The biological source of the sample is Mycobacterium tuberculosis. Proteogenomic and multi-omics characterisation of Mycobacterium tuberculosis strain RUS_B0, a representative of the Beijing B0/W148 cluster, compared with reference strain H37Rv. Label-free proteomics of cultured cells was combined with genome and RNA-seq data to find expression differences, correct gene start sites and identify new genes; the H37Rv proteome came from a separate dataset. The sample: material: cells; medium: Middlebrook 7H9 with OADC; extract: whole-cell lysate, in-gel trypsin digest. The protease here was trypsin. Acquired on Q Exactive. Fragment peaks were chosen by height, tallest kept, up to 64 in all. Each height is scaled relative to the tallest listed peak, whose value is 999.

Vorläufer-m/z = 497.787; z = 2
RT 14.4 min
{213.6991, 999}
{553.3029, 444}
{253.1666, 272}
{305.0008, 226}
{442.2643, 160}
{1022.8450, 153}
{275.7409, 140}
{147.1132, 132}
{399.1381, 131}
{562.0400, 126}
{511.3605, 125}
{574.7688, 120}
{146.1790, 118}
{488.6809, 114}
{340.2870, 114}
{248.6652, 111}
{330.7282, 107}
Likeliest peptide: LRPGEPPTK, probability 90%
Calculated monoisotopic mass: 993.5607 Da
Intensity explained: 28%
Bonds covered: 2 of 8
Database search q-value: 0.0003
Protein's organism: Mycobacterium tuberculosis
Precursor neutral mass: 993.559 Da
Order not fixed by the main ion series: L1-E5, P6-T8
Peak assignments: y1 147.1132, b2-NH3 253.1666, y4 442.2643, b5 553.3029